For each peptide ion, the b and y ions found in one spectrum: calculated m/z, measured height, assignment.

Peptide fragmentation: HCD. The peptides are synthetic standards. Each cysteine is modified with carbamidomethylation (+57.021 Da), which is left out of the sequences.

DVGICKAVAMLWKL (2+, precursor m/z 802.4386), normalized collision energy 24
132.1019 231 "y1", 215.1026 121 "b2", 260.1969 1000 "y2", 272.1241 325 "b3", 385.2082 171 "b4",
446.2762 558 "y3", 523.2621 127 "b10(2+)", 559.3602 288 "y4", 579.8041 278 "b11(2+)", 610.3381 285 "y10(2+)",
672.8438 297 "b12(2+)", 695.3909 768 "y12(2+)", 744.3709 193 "b7", 744.9251 817 "y13(2+)", 761.4379 320 "y6",
843.4393 478 "b8", 931.5434 190 "y8", 1045.5168 290 "b10", 1158.6010 820 "b11", 1219.6689 234 "y10",
1344.6803 626 "b12"

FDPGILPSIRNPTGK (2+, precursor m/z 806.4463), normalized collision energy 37
147.1128 20 "y1", 204.1343 30 "y2", 263.1026 32 "b2", 305.1819 5 "y3", 360.1554 4 "b3",
402.2347 45 "y4", 417.1768 89 "b4", 485.2774 81 "y9(2+)", 516.2776 23 "y5", 530.2609 70 "b5",
541.8195 26 "y10(2+)", 643.3450 25 "b6", 672.3787 32 "y6", 675.3986 55 "y13(2+)", 785.4628 19 "y7",
872.4948 60 "y8", 969.5476 1000 "y9", 1082.6317 303 "y10", 1195.7157 38 "y11", 1252.7372 67 "y12",
1349.7899 48 "y13"

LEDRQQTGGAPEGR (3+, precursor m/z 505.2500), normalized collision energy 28
175.1190 134 "y1", 229.6215 304 "y4(2+)", 232.1404 133 "y2", 243.1339 157 "b2", 385.6932 89 "b6(2+)",
458.2358 784 "y4", 464.7278 89 "b8(2+)", 493.2385 181 "b9(2+)", 528.7571 399 "b10(2+)", 586.2944 293 "y6",
636.3080 1000 "y12(2+)", 643.3158 566 "y7", 700.8293 398 "y13(2+)", 744.3635 300 "y8", 770.3792 144 "b6",
928.4483 118 "b8", 1056.5068 155 "b10"

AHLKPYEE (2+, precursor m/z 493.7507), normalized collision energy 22
148.0604 217 "y1", 209.1033 994 "b2", 277.1030 69 "y2", 322.1874 289 "b3", 355.7029 21 "b6(2+)",
420.2242 469 "b7(2+)", 440.1664 12 "y3", 450.2823 78 "b4", 458.2322 584 "y7(2+)", 537.2191 316 "y4",
547.3351 9 "b5", 665.3141 288 "y5", 710.3984 147 "b6", 778.3981 1000 "y6", 839.4410 236 "b7",
915.4570 11 "y7"

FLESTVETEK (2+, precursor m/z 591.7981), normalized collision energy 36
147.1128 240 "y1", 261.1598 465 "b2", 276.1554 151 "y2", 377.2031 572 "y3", 390.2024 34 "b3",
506.2457 535 "y4", 605.3141 243 "y5", 706.3618 208 "y6", 793.3938 657 "y7", 922.4364 1000 "y8",
1035.5204 188 "y9"

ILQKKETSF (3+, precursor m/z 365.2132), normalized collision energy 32
166.0863 1000 "y1", 227.1754 76 "b2", 253.1183 213 "y2", 306.2156 131 "b5(2+)", 354.1660 15 "y3",
421.2607 37 "b7(2+)", 434.2322 22 "y7(2+)", 490.7742 106 "y8(2+)", 611.3035 137 "y5", 611.4239 23 "b5",
739.3985 294 "y6", 867.4570 29 "y7"

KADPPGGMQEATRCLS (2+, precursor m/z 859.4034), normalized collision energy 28
200.1394 7 "b2", 315.1663 269 "b3", 412.2191 13 "b4", 535.2657 7 "y4", 636.3134 8 "y5",
653.7975 62 "y12(2+)", 670.3248 9 "b13(2+)", 702.3239 1000 "y13(2+)", 707.3505 24 "y6", 750.3401 10 "b14(2+)",
759.8374 27 "y14(2+)", 795.3560 7 "y15(2+)", 806.8821 49 "b15(2+)", 836.3931 11 "y7", 964.4517 15 "y8",
1011.4564 5 "b10", 1095.4922 7 "y9", 1152.5135 7 "y10", 1209.5350 21 "y11", 1306.5879 53 "y12",
1403.6406 130 "y13"